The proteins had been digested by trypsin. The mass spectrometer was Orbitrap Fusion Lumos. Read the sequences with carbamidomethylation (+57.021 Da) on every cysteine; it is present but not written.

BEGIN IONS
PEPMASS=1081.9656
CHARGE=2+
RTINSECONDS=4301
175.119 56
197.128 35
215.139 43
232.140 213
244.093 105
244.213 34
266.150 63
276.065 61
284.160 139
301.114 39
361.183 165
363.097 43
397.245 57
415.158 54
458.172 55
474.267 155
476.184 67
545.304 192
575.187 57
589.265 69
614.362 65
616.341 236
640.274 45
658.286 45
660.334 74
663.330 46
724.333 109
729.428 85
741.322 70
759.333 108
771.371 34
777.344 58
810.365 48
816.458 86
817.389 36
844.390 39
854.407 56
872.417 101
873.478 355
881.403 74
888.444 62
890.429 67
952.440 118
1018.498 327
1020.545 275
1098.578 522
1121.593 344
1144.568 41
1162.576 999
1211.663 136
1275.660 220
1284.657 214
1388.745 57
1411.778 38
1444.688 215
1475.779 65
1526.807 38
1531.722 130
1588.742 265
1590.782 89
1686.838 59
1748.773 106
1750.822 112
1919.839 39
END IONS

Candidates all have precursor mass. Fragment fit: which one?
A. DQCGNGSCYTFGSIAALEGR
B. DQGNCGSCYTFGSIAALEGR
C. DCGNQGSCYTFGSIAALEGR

B

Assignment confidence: 99%
Peak annotations: y9 873.478; y11 1121.593; y10 1020.545; y15 1588.742; y6 616.341; y13 1444.688; y12 1284.657; y2 232.140; y5 545.304; y3 361.183; y4 474.267; y14 1531.722; y16 1748.773; b2 244.093; y8 816.458; y7 729.428; b5 575.187; y1 175.119; b4 415.158; y18 1919.839; b3 301.114